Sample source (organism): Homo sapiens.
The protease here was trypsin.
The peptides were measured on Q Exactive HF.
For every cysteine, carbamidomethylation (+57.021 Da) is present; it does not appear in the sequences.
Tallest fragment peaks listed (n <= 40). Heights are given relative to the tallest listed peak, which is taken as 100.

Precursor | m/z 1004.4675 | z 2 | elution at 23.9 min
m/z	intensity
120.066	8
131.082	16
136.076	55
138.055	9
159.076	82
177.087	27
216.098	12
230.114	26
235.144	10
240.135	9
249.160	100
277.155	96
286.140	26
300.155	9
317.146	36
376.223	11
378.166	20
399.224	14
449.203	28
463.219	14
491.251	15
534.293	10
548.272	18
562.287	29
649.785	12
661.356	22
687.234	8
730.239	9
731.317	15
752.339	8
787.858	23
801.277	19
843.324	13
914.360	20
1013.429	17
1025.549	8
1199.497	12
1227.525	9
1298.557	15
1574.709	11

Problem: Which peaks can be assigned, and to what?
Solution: 120.066 y(1) +T | 177.087 y(2) +G | 277.155 b(2) +IY | 376.223 b(3) +V | 491.251 b(4) +D | 562.287 b(5) +A | 661.356 b(6) +V | 1025.549 b(9) +INH | 752.339 b(13)^2 | 1574.709 b(14) +A | 787.858 b(14)^2 | 159.076 y(2)-18 | 230.114 y(3)-18 | 317.146 y(4)-18 | 249.160 a(2) | 534.293 a(5) | 216.098 internal-SAG | 286.140 internal-VDA | 378.166 internal-YVD | 399.224 internal-DAVI | 449.203 internal-YVDA | 136.076 imm. Y

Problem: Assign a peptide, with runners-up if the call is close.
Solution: IYVDAVINHM[+15.9949]CGNAVSAGT
Certainty: 99%
Alternatives: none

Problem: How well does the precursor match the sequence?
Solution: The m/z calculates to 1004.4668, so the error is +0.7 ppm.

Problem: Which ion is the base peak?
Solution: The signal at m/z 249.160 is annotated a(2): the first 2 residues (IY), charge 1+, minus CO.